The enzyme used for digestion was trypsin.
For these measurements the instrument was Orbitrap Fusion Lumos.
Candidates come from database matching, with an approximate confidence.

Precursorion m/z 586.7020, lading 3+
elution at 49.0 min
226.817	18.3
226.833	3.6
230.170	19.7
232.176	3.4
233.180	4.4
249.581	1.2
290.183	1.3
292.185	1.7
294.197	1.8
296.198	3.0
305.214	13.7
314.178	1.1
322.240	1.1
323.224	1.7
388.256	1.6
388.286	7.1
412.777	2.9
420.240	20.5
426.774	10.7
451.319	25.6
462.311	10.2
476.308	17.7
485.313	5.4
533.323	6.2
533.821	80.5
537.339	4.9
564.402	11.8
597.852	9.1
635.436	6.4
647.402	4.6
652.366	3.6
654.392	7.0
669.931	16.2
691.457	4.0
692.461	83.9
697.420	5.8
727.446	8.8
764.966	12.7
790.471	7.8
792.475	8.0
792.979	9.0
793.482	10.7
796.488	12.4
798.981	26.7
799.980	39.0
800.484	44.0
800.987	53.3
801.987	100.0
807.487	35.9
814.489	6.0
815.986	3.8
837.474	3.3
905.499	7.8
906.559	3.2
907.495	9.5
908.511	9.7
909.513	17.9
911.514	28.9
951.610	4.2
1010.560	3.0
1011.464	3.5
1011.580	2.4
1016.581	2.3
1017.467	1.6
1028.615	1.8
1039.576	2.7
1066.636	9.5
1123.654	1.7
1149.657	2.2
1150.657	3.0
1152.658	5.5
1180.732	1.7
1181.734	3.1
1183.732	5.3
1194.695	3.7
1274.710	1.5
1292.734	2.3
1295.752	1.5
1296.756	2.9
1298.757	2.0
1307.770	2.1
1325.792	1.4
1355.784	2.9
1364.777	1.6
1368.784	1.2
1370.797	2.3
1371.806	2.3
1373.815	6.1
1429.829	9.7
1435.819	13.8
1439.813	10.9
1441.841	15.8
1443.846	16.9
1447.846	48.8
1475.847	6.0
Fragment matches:
m/z 451.32: y1
m/z 564.40: y2
m/z 635.44: y3
m/z 692.46: y4
m/z 807.49: y5
m/z 906.56: y6
m/z 669.93: y7++
m/z 420.24: b1
m/z 426.77: b2++
m/z 951.61: b3
m/z 476.31: b3++
m/z 1066.64: b4
m/z 533.82: b4++
m/z 1123.65: b5
m/z 1194.70: b6
m/z 597.85: b6++
m/z 1307.77: b7
m/z 654.39: b7++
m/z 647.40: internal K(+304.21)VN(+0.98)
m/z 305.21: intact tag
Putative peptide: (+304.21)-DK(+304.21)VN(+0.98)GALK(+304.21)
Chance of being right: 99%
Other possibilities: none in contention
Modifications: a TMTpro tag on the N-terminus, a TMTpro tag on K2, deamidation on N4 and a TMTpro tag on K8 | Theoretical neutral mass: 1757.0869 Da | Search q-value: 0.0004 | Observed mass: 1757.084 Da